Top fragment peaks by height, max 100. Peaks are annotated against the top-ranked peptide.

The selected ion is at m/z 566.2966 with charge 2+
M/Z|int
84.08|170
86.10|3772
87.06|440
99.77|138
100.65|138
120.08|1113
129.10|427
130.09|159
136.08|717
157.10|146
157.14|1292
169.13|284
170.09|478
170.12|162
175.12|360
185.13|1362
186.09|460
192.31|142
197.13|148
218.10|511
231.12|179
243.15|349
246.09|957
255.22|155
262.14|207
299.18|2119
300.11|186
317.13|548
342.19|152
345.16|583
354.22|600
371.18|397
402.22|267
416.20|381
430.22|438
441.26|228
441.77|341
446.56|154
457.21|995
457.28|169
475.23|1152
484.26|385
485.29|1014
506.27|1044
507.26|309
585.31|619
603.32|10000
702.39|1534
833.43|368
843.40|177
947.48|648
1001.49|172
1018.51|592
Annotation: y2+ +DK (262.14); y4+ +PF (506.27); y5+ +P (603.32); y6+ +V (702.39); y7+ +M (833.43); y8+ +N (947.48); y9+ +A (1018.51); b2+ +IA (185.13); b3+ +N (299.18); b4+ +M (430.22); y1-H2O+ (129.10); y1-NH3+ (130.09); y5-H2O+ (585.31); y9-NH3+ (1001.49); a2+ (157.14); a4+ (402.22); internal VP-CO (169.13); internal AN (186.09); internal VP (197.13); internal NM-CO (218.10); internal MV (231.12); internal NM (246.09); internal ANM (317.13); internal PPF (342.19); internal NMV (345.16); internal ANMV (416.20); internal PPFD (457.21); imm K-NH3 (84.08); imm L/I (86.10); imm N (87.06); imm F (120.08)
Sequence: IANMVPPFDK (confidence 99%)
Mods: none
Theoretical neutral mass: 1130.5794 Da
Precursor mass error: -0.7 ppm
Cleavages seen: 7 of 9
Specificity: one end was not made by the enzyme
Residues the ladder does not order: P7-F8, D9-K10

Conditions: The sample material stems from Arabidopsis thaliana. Sample details: material: seedlings; time: 1 week old; genotype: wild type; treatment: GFP-Trap pull-down; extract: GFP-Trap immunoprecipitate, on-bead digest. The digesting enzyme was trypsin. MS2 spectra: HCD, acquired on Orbitrap Eclipse.